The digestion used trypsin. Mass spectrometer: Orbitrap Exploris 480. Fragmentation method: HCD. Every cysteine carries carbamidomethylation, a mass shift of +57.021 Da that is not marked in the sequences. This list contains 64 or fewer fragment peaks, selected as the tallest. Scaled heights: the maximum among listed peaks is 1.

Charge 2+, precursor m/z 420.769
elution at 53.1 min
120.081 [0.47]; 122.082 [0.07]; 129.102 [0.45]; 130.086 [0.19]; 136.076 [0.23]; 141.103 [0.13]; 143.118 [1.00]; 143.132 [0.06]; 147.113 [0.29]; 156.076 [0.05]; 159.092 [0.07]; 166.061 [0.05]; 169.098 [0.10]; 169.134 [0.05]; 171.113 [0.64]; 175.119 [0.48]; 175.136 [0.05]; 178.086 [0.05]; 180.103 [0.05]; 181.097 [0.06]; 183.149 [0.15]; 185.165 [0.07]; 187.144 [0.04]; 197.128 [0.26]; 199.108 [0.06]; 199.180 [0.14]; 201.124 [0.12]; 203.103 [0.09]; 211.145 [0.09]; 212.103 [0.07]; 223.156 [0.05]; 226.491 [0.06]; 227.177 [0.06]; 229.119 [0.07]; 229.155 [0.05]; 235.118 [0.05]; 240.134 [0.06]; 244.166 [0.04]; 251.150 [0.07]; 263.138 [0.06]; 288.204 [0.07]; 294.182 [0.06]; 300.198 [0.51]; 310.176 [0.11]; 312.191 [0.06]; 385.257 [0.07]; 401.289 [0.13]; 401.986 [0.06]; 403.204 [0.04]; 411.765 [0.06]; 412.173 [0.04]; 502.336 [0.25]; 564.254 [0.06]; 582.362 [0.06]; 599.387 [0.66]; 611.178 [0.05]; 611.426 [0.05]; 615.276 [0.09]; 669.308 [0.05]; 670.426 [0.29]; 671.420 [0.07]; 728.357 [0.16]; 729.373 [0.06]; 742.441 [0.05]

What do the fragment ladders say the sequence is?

The precursor ion (m/z 420.769, charge 2+) has a neutral mass of 839.523 Da.

y series, read from the C-terminus, starting from water plus a proton (19.018):
y1 175.119: +156.101 = R
y2 288.204: +113.085 = L/I
y3 401.289: +113.085 = L/I
y4 502.336: +101.047 = T
y5 599.387: +97.051 = P
y6 670.426: +71.039 = A
Intact peptide (MH+) less the final y ion: 170.10 = possibly A + V, or G + L/I (order not shown)

These steps get as far as <gap 170.10>APTLLR, leaving the gaps open. I and L are not distinguished.

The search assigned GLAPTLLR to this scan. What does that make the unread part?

170.10 = GL (calculated 170.106)
The whole peptide comes to 839.523 Da, against 839.523 measured.

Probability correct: 0.99
What each peak is:
m/z 143.118: a2
m/z 599.387: y5
m/z 171.113: b2
m/z 300.198: y5++
m/z 175.119: y1
m/z 670.426: y6
m/z 502.336: y4
m/z 199.180: internal-LL-CO
m/z 141.103: internal-AP-CO
m/z 401.289: y3
m/z 169.098: internal-AP
m/z 288.204: y2
m/z 181.097: internal-PT-H2O
m/z 582.362: y5-NH3
m/z 199.108: internal-PT
m/z 227.177: internal-LL
m/z 294.182: internal-PTL-H2O
m/z 411.765: parent-H2O++
m/z 312.191: internal-PTL